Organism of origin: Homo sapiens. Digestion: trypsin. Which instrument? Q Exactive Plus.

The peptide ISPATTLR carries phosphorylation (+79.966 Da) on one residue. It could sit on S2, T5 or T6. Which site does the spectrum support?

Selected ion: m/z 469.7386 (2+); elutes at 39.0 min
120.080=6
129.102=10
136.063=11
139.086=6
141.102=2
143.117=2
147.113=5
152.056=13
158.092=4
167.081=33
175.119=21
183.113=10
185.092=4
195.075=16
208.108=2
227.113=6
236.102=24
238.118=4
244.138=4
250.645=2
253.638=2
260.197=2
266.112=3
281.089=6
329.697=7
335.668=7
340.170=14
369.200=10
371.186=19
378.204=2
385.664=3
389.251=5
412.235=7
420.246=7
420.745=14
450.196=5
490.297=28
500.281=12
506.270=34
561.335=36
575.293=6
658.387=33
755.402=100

IS[Phospho]PATTLR, with S2 as the site. The ions y4 at 490.297, y5 at 561.335 and y6 at 658.387 fit S2 and not T5. The ion evidence from y4 at 490.297, y5 at 561.335 and y6 at 658.387 matches a modified S2 and not a modification on T6.

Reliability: almost certain, 99%
Marked peaks:
175.119 → y1 +R
389.251 → y3 +TL
490.297 → y4 +T
561.335 → y5 +A
658.387 → y6 +P
329.697 → y6++
281.089 → b2 +IS[Phospho]
158.092 → y1-NH3
183.113 → b2-H3PO4
420.745 → precursor-H3PO4++